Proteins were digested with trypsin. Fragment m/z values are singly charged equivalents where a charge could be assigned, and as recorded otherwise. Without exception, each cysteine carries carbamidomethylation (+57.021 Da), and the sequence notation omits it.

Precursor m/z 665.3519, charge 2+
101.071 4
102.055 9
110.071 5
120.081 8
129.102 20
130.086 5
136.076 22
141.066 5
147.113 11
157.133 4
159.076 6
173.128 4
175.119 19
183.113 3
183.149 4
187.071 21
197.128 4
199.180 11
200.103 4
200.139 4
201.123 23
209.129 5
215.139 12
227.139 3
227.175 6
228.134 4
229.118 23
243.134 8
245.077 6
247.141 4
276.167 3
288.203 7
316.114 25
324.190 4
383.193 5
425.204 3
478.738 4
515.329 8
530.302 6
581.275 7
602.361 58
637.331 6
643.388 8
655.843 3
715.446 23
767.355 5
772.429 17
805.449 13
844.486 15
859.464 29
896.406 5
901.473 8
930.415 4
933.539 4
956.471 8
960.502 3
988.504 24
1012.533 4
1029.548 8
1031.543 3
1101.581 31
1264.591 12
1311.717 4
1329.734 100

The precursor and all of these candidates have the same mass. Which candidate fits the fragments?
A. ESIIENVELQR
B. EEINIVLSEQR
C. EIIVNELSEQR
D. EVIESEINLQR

Which one? D, EVIESEINLQR.

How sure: very high
What each peak is:
  101.071 immonium Q
  102.055 a1
  175.119 y1
  201.123 a2
  229.118 b2
  324.190 b3-H2O
  530.302 y4
  643.388 y5
  772.429 y6
  859.464 y7
  988.504 y8
  1101.581 y9